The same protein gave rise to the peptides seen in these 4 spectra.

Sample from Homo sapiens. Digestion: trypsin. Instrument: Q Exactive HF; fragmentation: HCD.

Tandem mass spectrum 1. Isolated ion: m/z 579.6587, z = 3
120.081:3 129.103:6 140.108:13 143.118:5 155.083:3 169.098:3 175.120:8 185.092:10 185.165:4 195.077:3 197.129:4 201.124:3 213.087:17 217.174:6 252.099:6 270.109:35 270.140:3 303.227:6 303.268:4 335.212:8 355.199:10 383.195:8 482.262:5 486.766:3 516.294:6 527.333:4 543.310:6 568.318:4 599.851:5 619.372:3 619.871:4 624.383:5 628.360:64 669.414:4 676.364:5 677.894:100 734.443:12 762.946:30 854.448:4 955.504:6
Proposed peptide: DPGIVGLLTSDRLPAGR (99%)
Fragment matches: 155.083 [int(PG)]; 169.098 [int(PA)]; 175.120 [y1]; 185.092 [a2]; 195.077 [b2-H2O]; 213.087 [b2]; 252.099 [b3-H2O]; 270.109 [b3]; 335.212 [y6^2]; 355.199 [a4]; 383.195 [b4]; 482.262 [b5]; 486.766 [y9^2]; 543.310 [y10^2]; 599.851 [y11^2]; 628.360 [y12^2]; 669.414 [y6]; 677.894 [y13^2]; 734.443 [y14^2]; 762.946 [y15^2]; 854.448 [y8-NH3]; 955.504 [y9-NH3]

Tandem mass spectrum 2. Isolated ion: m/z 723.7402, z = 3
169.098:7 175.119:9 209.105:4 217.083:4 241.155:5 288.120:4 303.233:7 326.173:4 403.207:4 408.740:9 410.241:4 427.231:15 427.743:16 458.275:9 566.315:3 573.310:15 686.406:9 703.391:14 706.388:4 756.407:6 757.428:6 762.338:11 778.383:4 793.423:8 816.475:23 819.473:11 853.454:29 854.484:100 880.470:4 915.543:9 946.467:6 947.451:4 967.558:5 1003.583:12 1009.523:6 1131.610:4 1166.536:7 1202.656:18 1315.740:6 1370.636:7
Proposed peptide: AHPQGLVLVTDAIPALGLGNGR (99%)
Fragment matches: 169.098 [int(PA)]; 175.119 [y1]; 209.105 [b2]; 217.083 [int(TD)]; 288.120 [int(TDA)]; 403.207 [y4]; 408.740 [b8^2]; 427.743 [y9^2]; 458.275 [b9^2]; 566.315 [b11^2]; 573.310 [y6]; 686.406 [y7]; 703.391 [b7]; 757.428 [y8]; 816.475 [b8]; 854.484 [y9]; 915.543 [b9]; 967.558 [y10]; 1131.610 [b11]; 1202.656 [b12]; 1315.740 [b13]

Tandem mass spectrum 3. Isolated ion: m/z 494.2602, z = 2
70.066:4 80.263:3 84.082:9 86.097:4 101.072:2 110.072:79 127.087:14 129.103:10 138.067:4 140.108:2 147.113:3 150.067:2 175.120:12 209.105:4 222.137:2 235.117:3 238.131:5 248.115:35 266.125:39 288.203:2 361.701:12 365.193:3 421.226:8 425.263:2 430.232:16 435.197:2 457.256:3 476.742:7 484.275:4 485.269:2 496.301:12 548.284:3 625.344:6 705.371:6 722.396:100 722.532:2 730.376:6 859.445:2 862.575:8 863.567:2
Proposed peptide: GAHPEAHLR (99%)
Fragment matches: 70.066 [imm(P)]; 86.097 [imm(L/I)]; 101.072 [a2]; 110.072 [imm(H)]; 175.120 [y1]; 209.105 [int(AH)]; 235.117 [int(HP)]; 238.131 [a3]; 248.115 [b3-H2O]; 266.125 [b3]; 288.203 [y2]; 361.701 [y6^2]; 421.226 [y7-H2O^2]; 425.263 [y3]; 430.232 [y7^2]; 435.197 [int(AHPE)]; 496.301 [y4]; 548.284 [int(PEAHL)]; 625.344 [y5]; 705.371 [y6-NH3]; 722.396 [y6]

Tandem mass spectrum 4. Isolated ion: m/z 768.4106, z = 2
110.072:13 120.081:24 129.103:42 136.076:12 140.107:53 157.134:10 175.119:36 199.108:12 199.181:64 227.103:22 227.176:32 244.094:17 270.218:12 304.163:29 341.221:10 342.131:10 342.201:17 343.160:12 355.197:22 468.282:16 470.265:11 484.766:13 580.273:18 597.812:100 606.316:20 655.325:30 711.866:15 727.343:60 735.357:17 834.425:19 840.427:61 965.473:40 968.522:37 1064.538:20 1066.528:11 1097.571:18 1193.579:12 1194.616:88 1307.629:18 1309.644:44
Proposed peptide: ILDPEKLFFEER (99%)
Fragment matches: 120.081 [imm(F)]; 175.119 [y1]; 199.108 [int(PE-CO)]; 199.181 [a2]; 227.103 [int(PE)]; 227.176 [b2]; 304.163 [y2]; 342.131 [int(DPE)]; 342.201 [b3]; 355.197 [int(PEK)]; 468.282 [int(PEKL)]; 470.265 [b8-NH3^2]; 484.766 [y7^2]; 580.273 [y4]; 597.812 [y9^2]; 655.325 [y10^2]; 711.866 [y11^2]; 727.343 [y5]; 840.427 [y6]; 968.522 [y7]; 1097.571 [y8]; 1194.616 [y9]; 1309.644 [y10]

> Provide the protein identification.
N-acetylglucosamine-6-phosphate deacetylase (AMDHD2, Q9Y303).

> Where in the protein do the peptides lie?
ILDPEKLFFEER (38-49), GAHPEAHLR (153-161), DPGIVGLLTSDRLPAGR (244-260), AHPQGLVLVTDAIPALGLGNGR (284-305).

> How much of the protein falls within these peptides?
Sequence coverage: 60/409 residues, 15%.